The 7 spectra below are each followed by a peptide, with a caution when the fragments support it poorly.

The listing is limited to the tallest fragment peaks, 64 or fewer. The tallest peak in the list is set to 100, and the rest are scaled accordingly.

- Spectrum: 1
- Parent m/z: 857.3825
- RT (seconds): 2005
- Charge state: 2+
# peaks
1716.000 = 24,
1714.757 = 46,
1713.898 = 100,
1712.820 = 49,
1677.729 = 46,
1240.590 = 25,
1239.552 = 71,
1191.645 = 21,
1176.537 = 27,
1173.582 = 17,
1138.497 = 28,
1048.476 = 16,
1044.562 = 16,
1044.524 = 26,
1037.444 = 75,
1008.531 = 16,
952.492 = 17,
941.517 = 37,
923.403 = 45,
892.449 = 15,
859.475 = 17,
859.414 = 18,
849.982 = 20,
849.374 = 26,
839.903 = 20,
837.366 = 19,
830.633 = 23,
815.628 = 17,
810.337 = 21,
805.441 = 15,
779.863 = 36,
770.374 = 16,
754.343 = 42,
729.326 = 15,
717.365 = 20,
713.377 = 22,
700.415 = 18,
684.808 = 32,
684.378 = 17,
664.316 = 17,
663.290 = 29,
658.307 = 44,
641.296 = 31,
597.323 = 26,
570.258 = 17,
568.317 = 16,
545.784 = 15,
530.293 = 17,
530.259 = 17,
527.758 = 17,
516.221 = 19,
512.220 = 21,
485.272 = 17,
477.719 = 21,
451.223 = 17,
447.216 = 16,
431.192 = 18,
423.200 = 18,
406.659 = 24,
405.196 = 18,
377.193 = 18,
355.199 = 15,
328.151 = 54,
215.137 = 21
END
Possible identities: {"[+27.9949]-VAEFTTNLM[+15.9949]EEEEK": "very likely"}
Theoretical neutral mass: 1712.7451 Da | Matched intensity: 21%
Interpreted peaks: 1037.444 = y8, 1239.552 = y10, 328.151 = b3, 923.403 = y7, 684.808 = y11-H2O++, 663.290 = y5, 1138.497 = y9, 405.196 = y3

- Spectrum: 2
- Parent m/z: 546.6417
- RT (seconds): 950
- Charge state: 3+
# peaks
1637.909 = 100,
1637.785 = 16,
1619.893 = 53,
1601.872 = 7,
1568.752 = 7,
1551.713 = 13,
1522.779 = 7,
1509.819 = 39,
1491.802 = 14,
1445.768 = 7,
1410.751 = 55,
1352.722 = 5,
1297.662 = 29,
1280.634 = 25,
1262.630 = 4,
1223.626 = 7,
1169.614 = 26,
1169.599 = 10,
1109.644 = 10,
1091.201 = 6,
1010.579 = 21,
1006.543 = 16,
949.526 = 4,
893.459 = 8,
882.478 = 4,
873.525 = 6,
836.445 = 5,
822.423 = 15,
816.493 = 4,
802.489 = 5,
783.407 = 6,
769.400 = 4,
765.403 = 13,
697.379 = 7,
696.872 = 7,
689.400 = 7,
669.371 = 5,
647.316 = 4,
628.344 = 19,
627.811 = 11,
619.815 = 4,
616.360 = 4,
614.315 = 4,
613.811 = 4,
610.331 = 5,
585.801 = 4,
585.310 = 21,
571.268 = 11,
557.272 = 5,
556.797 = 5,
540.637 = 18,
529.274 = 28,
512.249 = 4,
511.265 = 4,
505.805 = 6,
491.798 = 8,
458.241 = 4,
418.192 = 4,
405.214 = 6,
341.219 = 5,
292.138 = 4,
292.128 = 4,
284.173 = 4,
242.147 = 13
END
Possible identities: no peptide assigned

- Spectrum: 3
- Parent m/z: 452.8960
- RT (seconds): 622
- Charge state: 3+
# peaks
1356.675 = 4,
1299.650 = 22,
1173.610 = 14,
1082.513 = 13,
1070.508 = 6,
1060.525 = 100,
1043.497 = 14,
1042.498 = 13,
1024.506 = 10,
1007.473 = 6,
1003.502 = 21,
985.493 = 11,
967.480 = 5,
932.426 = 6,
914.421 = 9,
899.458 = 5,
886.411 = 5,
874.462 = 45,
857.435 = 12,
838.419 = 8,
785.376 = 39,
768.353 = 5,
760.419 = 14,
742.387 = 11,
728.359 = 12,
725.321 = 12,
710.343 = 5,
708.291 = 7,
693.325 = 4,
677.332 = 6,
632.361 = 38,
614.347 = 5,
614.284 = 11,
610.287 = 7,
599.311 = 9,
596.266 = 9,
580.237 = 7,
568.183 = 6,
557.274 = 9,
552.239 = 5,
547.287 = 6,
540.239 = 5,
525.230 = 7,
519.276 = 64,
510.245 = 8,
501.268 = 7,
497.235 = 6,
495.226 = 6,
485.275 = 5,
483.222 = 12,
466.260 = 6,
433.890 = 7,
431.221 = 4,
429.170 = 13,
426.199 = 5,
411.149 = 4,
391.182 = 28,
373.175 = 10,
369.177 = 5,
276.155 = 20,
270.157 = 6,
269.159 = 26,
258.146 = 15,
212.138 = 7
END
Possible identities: {"GGS[-18.0106]LGENQIKDEK": "likely", "GGSLGE[-18.0106]NQIKDEK": "long shot"}
Too few site-determining ions to place the modification firmly.
Interpreted peaks under the best match: 1060.525 = y9, 519.276 = y4, 874.462 = y7, 632.361 = y5, 391.182 = y3, 1299.650 = y12, 1003.502 = y8, 276.155 = y2, 258.146 = y2-H2O, 1173.610 = y10, 760.419 = y6, 1043.497 = y9-NH3, 429.170 = int GENQ, 483.222 = b6, 857.435 = y7-NH3, 725.321 = b8, 985.493 = y8-H2O, 373.175 = y3-H2O, 501.268 = y4-H2O, 708.291 = b8-NH3, 433.890 = y12+++, 580.237 = b7-NH3, 369.177 = int S[-18.0106]LGE, 614.347 = y5-H2O, 1356.675 = precursor

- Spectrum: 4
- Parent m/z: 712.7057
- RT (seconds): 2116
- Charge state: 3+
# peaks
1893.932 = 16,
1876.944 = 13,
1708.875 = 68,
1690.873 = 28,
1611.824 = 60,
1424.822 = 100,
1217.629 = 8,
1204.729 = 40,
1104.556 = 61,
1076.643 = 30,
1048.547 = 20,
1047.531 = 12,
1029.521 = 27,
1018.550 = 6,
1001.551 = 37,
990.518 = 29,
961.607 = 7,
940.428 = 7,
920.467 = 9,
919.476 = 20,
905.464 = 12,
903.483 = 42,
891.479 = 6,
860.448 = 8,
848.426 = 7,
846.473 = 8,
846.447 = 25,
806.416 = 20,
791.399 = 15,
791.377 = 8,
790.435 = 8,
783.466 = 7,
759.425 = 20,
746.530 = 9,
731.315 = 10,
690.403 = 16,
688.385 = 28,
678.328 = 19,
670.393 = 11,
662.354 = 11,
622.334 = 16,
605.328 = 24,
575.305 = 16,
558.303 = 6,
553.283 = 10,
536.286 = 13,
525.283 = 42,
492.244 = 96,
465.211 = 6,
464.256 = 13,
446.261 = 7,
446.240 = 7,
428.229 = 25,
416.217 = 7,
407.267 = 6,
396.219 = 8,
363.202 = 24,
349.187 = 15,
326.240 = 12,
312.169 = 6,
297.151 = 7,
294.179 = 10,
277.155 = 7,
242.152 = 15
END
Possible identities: {"[+57.0215]-IAWPPPAELGGSGSALEEGIK": "likely"}
Interpreted peaks: 492.244 = int PPPAE, 1708.875 = y18, 1104.556 = y12, 1611.824 = y17, 903.483 = y9, 525.283 = b4, 990.518 = y10, 688.385 = y6, 1690.873 = b17, 1029.521 = y11-H2O, 846.447 = y8, 428.229 = b3, 605.328 = int PPPAEL, 363.202 = int PPPA, 806.416 = y17++, 759.425 = y7, 919.476 = b8, 622.334 = b5, 575.305 = y5, 242.152 = b2, 1876.944 = b19, 1047.531 = y11, 1217.629 = y13, 790.435 = b7, 446.261 = y4, 891.479 = a8

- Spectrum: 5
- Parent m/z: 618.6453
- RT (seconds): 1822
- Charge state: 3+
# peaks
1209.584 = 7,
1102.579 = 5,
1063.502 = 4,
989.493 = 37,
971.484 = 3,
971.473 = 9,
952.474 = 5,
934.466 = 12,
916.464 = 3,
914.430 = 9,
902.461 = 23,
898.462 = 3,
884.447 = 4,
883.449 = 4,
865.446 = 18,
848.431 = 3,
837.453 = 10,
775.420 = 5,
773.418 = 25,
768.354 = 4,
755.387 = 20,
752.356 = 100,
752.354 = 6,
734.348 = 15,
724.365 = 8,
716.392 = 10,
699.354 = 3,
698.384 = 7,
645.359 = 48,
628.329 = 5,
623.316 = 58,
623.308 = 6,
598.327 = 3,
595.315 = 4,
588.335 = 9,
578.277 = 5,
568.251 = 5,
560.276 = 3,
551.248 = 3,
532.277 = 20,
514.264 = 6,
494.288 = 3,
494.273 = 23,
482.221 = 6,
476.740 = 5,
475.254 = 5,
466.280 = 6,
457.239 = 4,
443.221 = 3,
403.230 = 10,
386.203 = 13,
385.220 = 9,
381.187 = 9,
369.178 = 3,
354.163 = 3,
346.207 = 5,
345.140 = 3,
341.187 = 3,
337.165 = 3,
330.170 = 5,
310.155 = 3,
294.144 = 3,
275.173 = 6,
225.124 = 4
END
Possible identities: {"HATALEELSEQLEQAK[+57.0215]": "likely"}
Interpreted peaks: 752.356 = b7, 623.316 = b6, 645.359 = y5, 989.493 = y8, 773.418 = y6, 494.273 = b5, 902.461 = y7, 532.277 = y4, 865.446 = b8, 734.348 = b7-H2O, 386.203 = y3-NH3, 934.466 = b9-H2O, 837.453 = a8, 403.230 = y3, 381.187 = b4, 385.220 = y3-H2O, 724.365 = a7, 1209.584 = b11, 514.264 = y4-H2O, 275.173 = y2, 466.280 = a5, 952.474 = b9, 628.329 = y5-NH3, 330.170 = int ELS, 1102.579 = y9, 476.740 = b9++, 1063.502 = b10-H2O, 884.447 = y7-H2O, 345.140 = int SEQ, 310.155 = b3, 443.221 = y7-NH3++, 971.484 = y8-H2O

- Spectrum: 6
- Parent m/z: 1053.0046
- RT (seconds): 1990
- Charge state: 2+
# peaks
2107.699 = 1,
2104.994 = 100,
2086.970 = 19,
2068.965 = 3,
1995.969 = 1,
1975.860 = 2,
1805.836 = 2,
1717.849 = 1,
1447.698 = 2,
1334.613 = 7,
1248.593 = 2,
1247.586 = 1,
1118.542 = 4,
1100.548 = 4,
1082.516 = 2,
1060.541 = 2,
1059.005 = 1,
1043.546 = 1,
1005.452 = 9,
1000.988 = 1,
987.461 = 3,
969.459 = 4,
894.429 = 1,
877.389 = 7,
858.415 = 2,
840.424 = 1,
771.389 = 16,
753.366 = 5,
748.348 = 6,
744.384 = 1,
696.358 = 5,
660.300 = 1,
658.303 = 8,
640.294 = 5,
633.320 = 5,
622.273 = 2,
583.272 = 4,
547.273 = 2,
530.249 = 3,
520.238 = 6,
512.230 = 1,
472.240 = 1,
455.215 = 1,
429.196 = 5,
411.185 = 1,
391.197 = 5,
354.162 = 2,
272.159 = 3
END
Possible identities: {"[+57.0215]-ELETQISELQEDLESER": "likely", "E[+57.0215]LETQISELQEDLESER": "long shot"}
Too few site-determining ions to place the modification firmly.
Interpreted peaks under the best match: 2104.994 = precursor, 771.389 = b6, 1005.452 = y8, 658.303 = b5, 1334.613 = y11, 877.389 = y7, 748.348 = y6, 520.238 = y4, 640.294 = b5-H2O, 753.366 = b6-H2O, 391.197 = y3, 633.320 = y5, 429.196 = b3, 1118.542 = y9, 969.459 = b8-H2O, 1100.548 = b9, 530.249 = b4, 987.461 = b8, 272.159 = a2, 858.415 = b7, 1805.836 = y15, 1447.698 = y12, 1082.516 = b9-H2O, 411.185 = b3-H2O, 472.240 = int LETQ, 512.230 = b4-H2O, 1247.586 = y10, 894.429 = y15-H2O++, 840.424 = b7-H2O

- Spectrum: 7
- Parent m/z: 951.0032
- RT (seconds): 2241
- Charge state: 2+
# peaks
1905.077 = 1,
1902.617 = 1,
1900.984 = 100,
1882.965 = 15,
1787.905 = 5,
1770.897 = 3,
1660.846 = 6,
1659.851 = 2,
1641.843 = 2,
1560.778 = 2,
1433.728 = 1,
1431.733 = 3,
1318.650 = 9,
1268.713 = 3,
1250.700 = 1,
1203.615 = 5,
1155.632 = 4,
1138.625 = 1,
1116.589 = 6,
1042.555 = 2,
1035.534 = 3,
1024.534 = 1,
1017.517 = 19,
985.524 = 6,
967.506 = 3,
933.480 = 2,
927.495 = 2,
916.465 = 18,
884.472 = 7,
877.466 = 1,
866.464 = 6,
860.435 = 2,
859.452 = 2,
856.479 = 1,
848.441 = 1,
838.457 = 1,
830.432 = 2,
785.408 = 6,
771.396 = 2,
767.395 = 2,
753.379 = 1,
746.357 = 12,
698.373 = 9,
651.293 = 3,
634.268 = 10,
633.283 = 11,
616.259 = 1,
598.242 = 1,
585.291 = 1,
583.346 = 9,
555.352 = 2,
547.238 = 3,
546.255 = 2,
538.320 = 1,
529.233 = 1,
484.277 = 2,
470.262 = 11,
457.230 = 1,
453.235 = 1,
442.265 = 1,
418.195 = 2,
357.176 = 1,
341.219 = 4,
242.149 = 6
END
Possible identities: {"LQVELDSVTGLLSQS[-18.0106]DSK": "long shot", "LQVELDSVTGLLSQSDS[-18.0106]K": "long shot", "LQVELDSVTGLLSQSD[-18.0106]SK": "long shot", "LQVELDSVTGLLS[-18.0106]QSDSK": "long shot"}
Too few site-determining ions to place the modification firmly.
Interpreted peaks under the best match: 1900.984 = precursor, 1017.517 = y10, 916.465 = y9, 746.357 = y7, 470.262 = b4, 633.283 = y6, 1318.650 = y13, 583.346 = b5, 698.373 = b6, 884.472 = b8, 1116.589 = y11, 866.464 = b8-H2O, 242.149 = b2, 785.408 = b7, 985.524 = b9, 1203.615 = y12, 1787.905 = y17, 341.219 = b3, 1155.632 = b11, 1770.897 = y17-NH3, 1268.713 = b12, 1431.733 = y14, 967.506 = b9-H2O, 1042.555 = b10, 418.195 = y4, 859.452 = y8, 546.255 = y5, 830.432 = y16++, 555.352 = a5, 1560.778 = y15, 1659.851 = y16, 767.395 = b7-H2O, 1641.843 = y16-H2O, 1024.534 = b10-H2O, 529.233 = y5-NH3, 357.176 = int QVE, 1250.700 = b12-H2O, 453.235 = b4-NH3, 457.230 = int VELD, 616.259 = y6-NH3, 856.479 = a8, 442.265 = a4

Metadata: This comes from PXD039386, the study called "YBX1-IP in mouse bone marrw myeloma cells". The sample was sourced from Mus musculus. Recorded for this sample: material: bone marrow myeloma cells; treatment: immunoprecipitation with anti-YBX1 antibody; extract: YBX1 immunoprecipitate, in-gel trypsin digest. Digested with trypsin. Instrument = Q Exactive HF; fragmentation = CID.